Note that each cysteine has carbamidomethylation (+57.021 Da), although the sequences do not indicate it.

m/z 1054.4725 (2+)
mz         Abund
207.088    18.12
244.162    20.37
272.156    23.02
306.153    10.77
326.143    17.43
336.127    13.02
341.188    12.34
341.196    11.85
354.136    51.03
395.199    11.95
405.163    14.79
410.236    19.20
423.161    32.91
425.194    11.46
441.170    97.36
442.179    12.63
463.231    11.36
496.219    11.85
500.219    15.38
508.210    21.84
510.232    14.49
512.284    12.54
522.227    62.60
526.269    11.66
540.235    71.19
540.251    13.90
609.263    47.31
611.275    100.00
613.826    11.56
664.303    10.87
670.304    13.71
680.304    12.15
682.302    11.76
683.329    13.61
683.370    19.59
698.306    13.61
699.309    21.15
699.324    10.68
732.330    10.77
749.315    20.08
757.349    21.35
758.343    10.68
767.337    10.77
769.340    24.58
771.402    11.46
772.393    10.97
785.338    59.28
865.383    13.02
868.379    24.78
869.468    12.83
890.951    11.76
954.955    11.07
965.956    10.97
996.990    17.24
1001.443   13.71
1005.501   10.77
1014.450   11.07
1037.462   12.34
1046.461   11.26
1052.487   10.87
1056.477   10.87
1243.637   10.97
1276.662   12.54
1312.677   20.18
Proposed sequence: TDHSVASSPSSAISTATPS[Phospho]PK
Conf.: 98%
Monoisotopic mass: 2106.9471 Da | Matched intensity: 61% | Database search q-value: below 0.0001 | Source protein: Histone demethylase UTY (UTY, O14607) | Location: 758-778 | Species: Homo sapiens | Precursor neutral mass: 2106.930 Da
Explained peaks:
| m/z | ion |
|---|---|
| 244.16 | y2 |
| 272.16 | int(SAI) |
| 326.14 | a3 |
| 336.13 | b3-H2O |
| 354.14 | b3 |
| 395.20 | int(HSVA) |
| 410.24 | y4-H3PO4 |
| 423.16 | b4-H2O |
| 441.17 | b4 |
| 508.21 | y4 |
| 522.23 | b5-H2O |
| 540.24 | b5 |
| 609.26 | y5 |
| 611.28 | b6 |
| 664.30 | b14++ |
| 680.30 | y6 |
| 683.37 | y7-H3PO4 |
| 698.31 | b7 |
| 767.34 | b8-H2O |
| 785.34 | b8 |
| 868.38 | y8 |
| 954.96 | y20-H3PO4++ |
| 1005.50 | precursor-H3PO4++ |
| 1052.49 | y10 |
| 1056.48 | b11 |
| 1312.68 | y14-H3PO4 |

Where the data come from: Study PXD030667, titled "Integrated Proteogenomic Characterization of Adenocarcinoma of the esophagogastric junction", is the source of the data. Organism: Homo sapiens. Digestion: trypsin. Data acquired on autoflex.